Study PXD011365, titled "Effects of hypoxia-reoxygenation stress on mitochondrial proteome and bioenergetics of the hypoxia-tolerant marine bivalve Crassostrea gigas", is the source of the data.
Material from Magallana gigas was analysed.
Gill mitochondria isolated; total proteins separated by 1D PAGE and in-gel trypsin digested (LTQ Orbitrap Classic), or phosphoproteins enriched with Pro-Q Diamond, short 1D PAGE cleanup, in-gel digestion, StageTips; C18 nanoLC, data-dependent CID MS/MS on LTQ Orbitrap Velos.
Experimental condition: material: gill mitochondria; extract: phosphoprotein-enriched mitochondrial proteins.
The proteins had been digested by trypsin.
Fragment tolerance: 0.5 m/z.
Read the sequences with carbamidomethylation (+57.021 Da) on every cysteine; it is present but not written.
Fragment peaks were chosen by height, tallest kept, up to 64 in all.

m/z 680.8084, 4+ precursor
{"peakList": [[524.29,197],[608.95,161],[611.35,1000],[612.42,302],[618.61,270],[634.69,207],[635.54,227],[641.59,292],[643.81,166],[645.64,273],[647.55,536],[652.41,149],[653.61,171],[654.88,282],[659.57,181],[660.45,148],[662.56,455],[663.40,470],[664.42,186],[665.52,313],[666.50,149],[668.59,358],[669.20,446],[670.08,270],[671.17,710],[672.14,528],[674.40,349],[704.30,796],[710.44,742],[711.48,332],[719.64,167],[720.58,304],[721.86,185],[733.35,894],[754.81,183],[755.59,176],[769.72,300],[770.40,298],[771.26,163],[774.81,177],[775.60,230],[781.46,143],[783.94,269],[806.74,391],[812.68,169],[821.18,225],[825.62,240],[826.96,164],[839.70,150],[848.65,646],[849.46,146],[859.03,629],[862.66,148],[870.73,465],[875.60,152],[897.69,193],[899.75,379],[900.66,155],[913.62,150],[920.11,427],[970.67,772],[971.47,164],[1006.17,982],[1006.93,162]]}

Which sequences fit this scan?
NHGFNINDFKDYTEEDAVSEFTK - 0.99

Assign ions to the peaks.
y4: 524.29
y5: 611.35
y6: 710.44
y7: 781.46
b13++: 783.94
b14++: 848.65
b16++: 970.67
b16+++: 647.55
b17++: 1006.17
b17+++: 671.17
b12++ or b19+++: 733.35
y5 13C: 612.42
y6 13C: 711.48

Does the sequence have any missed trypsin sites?
After K10; 1 in total.

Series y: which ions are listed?
y4, y5, y6 and y7.

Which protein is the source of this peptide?
Reticulocalbin-3 (A0A8W8NLZ5), residues 140 to 162; it is shared, with other genes numbering 1.